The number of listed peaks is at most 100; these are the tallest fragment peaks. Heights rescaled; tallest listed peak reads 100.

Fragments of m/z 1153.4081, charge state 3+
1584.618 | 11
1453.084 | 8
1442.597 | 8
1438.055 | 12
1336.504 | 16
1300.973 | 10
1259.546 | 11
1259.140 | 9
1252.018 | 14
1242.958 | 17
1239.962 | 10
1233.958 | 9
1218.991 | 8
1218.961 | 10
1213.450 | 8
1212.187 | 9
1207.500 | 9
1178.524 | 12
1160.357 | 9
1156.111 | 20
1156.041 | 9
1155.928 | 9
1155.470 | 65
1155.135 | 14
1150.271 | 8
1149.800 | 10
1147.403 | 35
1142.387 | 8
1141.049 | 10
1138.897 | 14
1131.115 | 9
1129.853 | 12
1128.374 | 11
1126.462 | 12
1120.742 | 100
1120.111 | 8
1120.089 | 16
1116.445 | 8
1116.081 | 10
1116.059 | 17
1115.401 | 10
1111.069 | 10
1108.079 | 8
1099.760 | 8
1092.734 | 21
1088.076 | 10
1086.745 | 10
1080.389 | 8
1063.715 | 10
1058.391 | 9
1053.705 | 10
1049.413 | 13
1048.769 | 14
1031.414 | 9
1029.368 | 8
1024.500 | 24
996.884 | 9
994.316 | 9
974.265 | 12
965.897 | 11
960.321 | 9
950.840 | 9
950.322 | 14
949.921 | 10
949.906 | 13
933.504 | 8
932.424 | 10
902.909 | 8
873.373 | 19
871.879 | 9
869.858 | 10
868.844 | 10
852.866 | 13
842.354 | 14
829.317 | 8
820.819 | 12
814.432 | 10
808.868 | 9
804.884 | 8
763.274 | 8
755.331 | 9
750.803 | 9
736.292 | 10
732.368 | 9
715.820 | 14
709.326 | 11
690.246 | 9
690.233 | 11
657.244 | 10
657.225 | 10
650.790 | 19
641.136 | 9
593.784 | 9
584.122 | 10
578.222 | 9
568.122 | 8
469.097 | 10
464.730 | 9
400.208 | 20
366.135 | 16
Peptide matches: {"DGES[+79.9663]DGFADEEES[+79.9663]GEEGEEDQEEGREPGAGR": "90%"}
Modifications: phosphorylation on S4 and phosphorylation on S13 | Molecular formula: C128H190N38O71P2 | Mass error: +3.6 ppm | Share of listed intensity explained: 24% | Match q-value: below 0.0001 | From protein: Nestin (NES, P48681) | Location: 1406-1436 | Taxon: Homo sapiens | Order taken from the database: D1-S4, F7-D9, G14-E19, D20-E22, G24-R31
Labelled peaks: 400.208 -> y8^2, 464.730 -> y9^2, 469.097 -> b4, 584.122 -> b5, 641.136 -> b6, 650.790 -> y12^2, 690.233 -> b7-H3PO4, 965.897 -> y18^2, 974.265 -> b9, 1049.413 -> y19^2, 1120.742 -> prec-H3PO4^3, 1147.403 -> prec-H2O^3, 1233.958 -> y22-H2O^2, 1242.958 -> y22^2, 1438.055 -> y26^2

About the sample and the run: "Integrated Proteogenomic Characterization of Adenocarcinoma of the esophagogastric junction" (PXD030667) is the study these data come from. Origin (species): Homo sapiens. The enzyme used for digestion was trypsin. Instrument of acquisition: autoflex.